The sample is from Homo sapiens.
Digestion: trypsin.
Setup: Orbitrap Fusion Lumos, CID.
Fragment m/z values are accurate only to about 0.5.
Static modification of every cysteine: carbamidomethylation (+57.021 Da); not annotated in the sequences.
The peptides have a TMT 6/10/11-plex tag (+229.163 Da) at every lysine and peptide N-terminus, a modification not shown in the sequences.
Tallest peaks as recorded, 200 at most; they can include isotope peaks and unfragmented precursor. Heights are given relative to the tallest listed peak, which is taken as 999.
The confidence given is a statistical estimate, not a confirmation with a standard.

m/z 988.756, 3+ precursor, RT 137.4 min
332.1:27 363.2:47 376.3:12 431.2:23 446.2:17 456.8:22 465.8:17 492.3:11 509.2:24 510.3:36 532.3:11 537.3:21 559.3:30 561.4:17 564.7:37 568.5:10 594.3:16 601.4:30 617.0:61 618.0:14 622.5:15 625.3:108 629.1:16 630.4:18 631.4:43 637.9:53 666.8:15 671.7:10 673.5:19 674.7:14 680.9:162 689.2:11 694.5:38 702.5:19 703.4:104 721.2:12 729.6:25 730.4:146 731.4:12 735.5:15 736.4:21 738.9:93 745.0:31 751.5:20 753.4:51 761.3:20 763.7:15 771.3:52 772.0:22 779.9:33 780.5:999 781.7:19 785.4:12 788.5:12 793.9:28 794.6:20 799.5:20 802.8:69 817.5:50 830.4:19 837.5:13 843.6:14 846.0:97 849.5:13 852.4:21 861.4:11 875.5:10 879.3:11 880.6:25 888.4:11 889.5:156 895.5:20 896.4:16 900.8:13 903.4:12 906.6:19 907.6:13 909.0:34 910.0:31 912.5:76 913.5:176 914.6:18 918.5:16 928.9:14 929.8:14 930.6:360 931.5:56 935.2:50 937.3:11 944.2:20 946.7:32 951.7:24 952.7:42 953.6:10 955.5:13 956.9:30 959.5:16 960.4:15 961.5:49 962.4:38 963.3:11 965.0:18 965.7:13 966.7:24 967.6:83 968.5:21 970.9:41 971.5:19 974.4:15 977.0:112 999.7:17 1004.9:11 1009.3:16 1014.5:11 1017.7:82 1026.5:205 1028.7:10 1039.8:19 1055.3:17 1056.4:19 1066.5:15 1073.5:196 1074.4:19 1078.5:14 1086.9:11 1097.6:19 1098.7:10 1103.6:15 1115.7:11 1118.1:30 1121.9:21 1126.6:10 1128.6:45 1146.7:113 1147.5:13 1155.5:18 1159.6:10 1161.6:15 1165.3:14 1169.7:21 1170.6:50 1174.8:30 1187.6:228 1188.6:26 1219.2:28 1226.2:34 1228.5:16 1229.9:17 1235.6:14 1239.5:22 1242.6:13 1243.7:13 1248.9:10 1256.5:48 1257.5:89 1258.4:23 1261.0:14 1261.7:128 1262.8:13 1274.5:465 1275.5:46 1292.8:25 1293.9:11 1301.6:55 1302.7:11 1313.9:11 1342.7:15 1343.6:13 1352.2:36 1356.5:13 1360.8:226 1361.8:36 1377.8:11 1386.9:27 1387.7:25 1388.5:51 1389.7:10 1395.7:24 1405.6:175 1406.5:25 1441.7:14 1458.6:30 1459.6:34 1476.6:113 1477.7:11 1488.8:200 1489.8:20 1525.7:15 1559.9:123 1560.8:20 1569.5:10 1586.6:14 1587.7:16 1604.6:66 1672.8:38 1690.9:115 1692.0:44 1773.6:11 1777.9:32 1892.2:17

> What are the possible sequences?
EELESISEDVQAMSNCCQDM[+15.9949]TSR (confidence 0.99)

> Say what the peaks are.
y3 at 363.2, y4 at 510.3, y8++ at 537.3, b3 at 601.4, y5 at 625.3, b10++ at 680.9, y11++ at 703.4, b4 at 730.4, b4 isotope at 731.4, y12++ at 738.9, b11++ at 745.0, y6 at 753.4, b12++ at 780.5, b5-H2O at 799.5, y13++ at 802.8, b5 at 817.5, b13++ at 846.0, y14++ at 852.4, b14++ at 889.5, b6-H2O at 912.5, y7 at 913.5, y7 isotope at 914.6, b6 at 930.6, b6 isotope at 931.5, b15++ at 946.7, b7 at 1017.7, b16++ at 1026.5, y8 at 1073.5, y8 isotope at 1074.4, y19++ at 1118.1, b8 at 1146.7, b8 isotope at 1147.5, y9 at 1187.6, y9 isotope at 1188.6, y10-H2O at 1256.5, y10-NH3 at 1257.5, y10-NH3 isotope at 1258.4, b9 at 1261.7, b9 isotope at 1262.8, y10 at 1274.5, y10 isotope at 1275.5, b20++ at 1301.6, b21++ at 1352.2, b10 at 1360.8, b10 isotope at 1361.8, y11-NH3 at 1388.5, b22++ at 1395.7, y11 at 1405.6, y11 isotope at 1406.5, y12-H2O at 1458.6, y12-NH3 at 1459.6, y12 at 1476.6, y12 isotope at 1477.7, b11 at 1488.8, b11 isotope at 1489.8, b12 at 1559.9, b12 isotope at 1560.8, y13 at 1604.6, b13 at 1690.9, b13 isotope at 1692.0, b14 at 1777.9